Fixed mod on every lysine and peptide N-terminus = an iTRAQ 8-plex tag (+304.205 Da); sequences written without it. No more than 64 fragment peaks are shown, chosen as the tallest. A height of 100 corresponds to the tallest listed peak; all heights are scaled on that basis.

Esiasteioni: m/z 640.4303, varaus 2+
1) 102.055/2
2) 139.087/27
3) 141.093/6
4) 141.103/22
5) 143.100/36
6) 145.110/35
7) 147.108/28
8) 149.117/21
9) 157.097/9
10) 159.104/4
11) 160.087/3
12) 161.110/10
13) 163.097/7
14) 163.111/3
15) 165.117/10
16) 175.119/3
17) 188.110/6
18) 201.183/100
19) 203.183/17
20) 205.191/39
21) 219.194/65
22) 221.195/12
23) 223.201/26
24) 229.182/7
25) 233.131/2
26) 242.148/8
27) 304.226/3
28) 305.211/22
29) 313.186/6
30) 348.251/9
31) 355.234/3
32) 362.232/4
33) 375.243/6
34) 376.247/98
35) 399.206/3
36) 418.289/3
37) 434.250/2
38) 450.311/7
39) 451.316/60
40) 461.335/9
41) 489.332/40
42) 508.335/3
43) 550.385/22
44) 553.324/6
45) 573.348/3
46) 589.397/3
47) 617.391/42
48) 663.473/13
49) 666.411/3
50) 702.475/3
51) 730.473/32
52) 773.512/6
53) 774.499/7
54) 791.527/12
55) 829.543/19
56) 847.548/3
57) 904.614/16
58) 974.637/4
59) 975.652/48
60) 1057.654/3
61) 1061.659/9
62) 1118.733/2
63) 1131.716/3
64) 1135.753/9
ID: ALAGLVK
How sure: uncertain
Next best: ALAGVLK [outside chance]
These differ by one swap of neighbours.
Precursor neutral mass: 1278.846 Da
Interpreted peaks under the best match:
242.148: int(LAG)
305.211: intact tag
348.251: a1
355.234: int(LAGL)
376.247: b1
451.316: y1
461.335: a2
489.332: b2
550.385: y2
589.397: a4
617.391: b4
663.473: y3
702.475: y4-H2O
730.473: b5
774.499: y5-NH3
791.527: y5
829.543: b6
904.614: y6

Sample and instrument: Origin (species): Acanthochromis polyacanthus. Sample details: material: whole brain; time: juvenile, 5 weeks old; extract: protein, tryptic peptides, SCX fractionated; mixed channels: control and elevated CO2 (short-term, long-term, inter-generational) for sensitive and tolerant parental phenotypes. Cleavage enzyme: trypsin. What were the spectra measured on? Q Exactive HF.